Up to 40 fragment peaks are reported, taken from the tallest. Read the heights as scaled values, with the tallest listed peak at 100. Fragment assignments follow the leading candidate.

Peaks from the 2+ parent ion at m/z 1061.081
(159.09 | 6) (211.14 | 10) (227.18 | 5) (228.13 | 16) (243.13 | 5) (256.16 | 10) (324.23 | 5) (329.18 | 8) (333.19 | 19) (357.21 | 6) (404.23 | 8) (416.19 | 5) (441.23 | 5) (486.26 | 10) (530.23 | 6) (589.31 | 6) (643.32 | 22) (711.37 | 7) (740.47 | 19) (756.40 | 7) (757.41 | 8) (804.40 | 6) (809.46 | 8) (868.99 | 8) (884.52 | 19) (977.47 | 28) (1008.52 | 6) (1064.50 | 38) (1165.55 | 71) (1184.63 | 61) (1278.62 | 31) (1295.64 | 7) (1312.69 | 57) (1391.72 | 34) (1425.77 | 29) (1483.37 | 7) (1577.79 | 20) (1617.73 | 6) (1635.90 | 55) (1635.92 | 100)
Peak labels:
1184.63	y11
1312.69	y12
1635.90	y15
1425.77	y13
884.52	y8
740.47	y6
486.26	b5
256.16	b3
441.23	internal-LETP
324.23	internal-PII
Best match: AALETPIIQGQDGSPELLIR (0.90)
Modifications: none
Formula: C93H157N25O31
Theoretical neutral mass: 2120.1477 Da
Cleavages seen: 7 of 19
Source protein: Cullin-9 (CUL9, Q8IWT3)
Protein positions: 934-953
Organism: Homo sapiens

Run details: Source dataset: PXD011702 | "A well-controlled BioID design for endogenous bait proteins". Species of origin: Homo sapiens. Sample details: strain: HCT116; material: cells; treatment: doxorubicin and biotin; dose: doxorubicin 1 µM; biotin 50 µM; time: 24 h; medium: McCoy's 5A with dialyzed FBS; extract: streptavidin enrichment of biotinylated proteins. enzyme=trypsin. Spectra from Q Exactive. Charge deconvolution was applied to those fragments whose charge was readable.